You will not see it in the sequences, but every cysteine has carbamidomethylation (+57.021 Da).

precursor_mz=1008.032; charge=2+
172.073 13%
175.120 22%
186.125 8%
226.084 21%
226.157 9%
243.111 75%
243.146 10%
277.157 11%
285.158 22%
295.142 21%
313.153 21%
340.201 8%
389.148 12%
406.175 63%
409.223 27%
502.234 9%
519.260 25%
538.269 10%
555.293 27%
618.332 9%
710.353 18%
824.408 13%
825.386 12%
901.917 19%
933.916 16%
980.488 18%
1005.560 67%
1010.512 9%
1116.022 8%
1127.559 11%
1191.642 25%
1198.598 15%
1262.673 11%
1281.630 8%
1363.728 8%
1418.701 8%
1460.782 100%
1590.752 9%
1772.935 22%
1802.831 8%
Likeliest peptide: GGKPSQPTAWPWTVAIYR (90%)
Formula: C95H139N25O24
Calculated monoisotopic mass: 2014.0425 Da
Source protein: Serine protease nudel (692672, A0A8R2C6P3)
Observed mass: 2014.049 Da
Specificity: one end was not made by the enzyme
Order taken from the database: G1-K3, S5-Q6, P11-Y17
Fragment matches:
* 175.120 = y1+
* 1005.560 = y8+
* 1191.642 = y9+
* 1262.673 = y10+
* 1363.728 = y11+
* 1460.782 = y12+
* 1772.935 = y15+
* 243.146 = b3+
* 340.201 = b4+
* 555.293 = b6+
* 1010.512 = b10+
* 409.223 = b5-H2O+
* 538.269 = b6-NH3+
* 186.125 = GK internal
* 226.157 = KP internal
* 277.157 = IY internal
* 295.142 = PSQ-H2O internal
* 313.153 = PSQ internal

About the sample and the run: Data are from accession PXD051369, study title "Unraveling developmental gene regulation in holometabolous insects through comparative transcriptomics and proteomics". Taxon: Bombyx mori. Experimental condition: material: whole animal; time: egg, freshly laid (white); stage: egg. Enzyme: trypsin. The measurements used Orbitrap Exploris 480 as the mass spectrometer and HCD for fragmentation.